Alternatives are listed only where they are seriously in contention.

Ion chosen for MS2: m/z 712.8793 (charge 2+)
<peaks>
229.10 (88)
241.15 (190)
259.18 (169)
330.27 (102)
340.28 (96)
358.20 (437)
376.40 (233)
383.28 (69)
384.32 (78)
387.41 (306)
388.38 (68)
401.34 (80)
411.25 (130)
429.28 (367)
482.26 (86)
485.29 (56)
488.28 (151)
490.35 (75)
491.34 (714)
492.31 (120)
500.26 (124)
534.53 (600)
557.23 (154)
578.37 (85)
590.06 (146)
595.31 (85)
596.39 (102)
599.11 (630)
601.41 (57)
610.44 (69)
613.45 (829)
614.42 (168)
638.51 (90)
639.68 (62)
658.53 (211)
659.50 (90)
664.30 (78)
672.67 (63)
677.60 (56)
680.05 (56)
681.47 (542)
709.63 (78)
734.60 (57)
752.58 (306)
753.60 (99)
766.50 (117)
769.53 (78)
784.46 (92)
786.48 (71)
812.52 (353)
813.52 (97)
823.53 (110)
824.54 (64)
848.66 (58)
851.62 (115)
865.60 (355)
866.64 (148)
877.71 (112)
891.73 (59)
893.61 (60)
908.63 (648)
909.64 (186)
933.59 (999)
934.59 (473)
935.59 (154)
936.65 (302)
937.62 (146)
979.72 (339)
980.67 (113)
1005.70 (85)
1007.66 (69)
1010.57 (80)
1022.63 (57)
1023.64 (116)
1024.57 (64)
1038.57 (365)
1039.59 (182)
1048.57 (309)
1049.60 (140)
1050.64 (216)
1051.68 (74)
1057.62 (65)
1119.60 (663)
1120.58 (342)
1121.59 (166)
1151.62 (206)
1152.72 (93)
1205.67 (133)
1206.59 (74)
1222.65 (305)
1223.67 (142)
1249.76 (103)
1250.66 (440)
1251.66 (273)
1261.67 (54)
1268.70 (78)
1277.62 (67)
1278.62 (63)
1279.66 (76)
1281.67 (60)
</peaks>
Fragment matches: 229.10 b2, 330.27 a3, 340.28 b3-H2O, 358.20 b3, 387.41 y3, 388.38 y3 iso1, 401.34 a4, 411.25 b4-H2O, 429.28 b4, 482.26 b5-H2O, 500.26 b5, 534.53 y10^2, 557.23 b6, 596.39 y5-NH3, 599.11 y11^2, 613.45 y5, 614.42 y5 iso1, 769.53 y6, 784.46 a8, 812.52 b8, 813.52 b8 iso1, 851.62 y7-NH3, 1010.57 a10, 1038.57 b10, 1039.59 b10 iso1, 1050.64 y10-NH3, 1051.68 y10-NH3 iso1, 1151.62 b11, 1152.72 b11 iso1, 1250.66 b12, 1251.66 b12 iso1
Assignment: (ac)-GEEAAGVRPELVR
Conf.: 99%
Mods: acetylation on the N-terminus; Monoisotopic mass: 1423.7419 Da; Error: +1.5 ppm; Share of listed intensity explained: 37%; Bond coverage: 10 of 12; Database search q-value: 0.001; Protein match: E3 ubiquitin-protein ligase NHLRC1 (Nhlrc1, Q6IMG5); Neutral mass: 1423.744 Da; Order not shown by the fragments: G1-E2, P9-E10

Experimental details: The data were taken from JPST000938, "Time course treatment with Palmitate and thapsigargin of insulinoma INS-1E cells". Sample organism: Rattus rattus. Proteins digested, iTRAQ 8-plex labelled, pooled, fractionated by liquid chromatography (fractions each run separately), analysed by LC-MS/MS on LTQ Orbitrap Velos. Sample details: material: INS-1E insulinoma cells; strain: INS-1E. Proteolysis: trypsin. MS/MS on LTQ Orbitrap Velos, fragmentation by CID. MS2 resolution: low (0.5 m/z tolerance).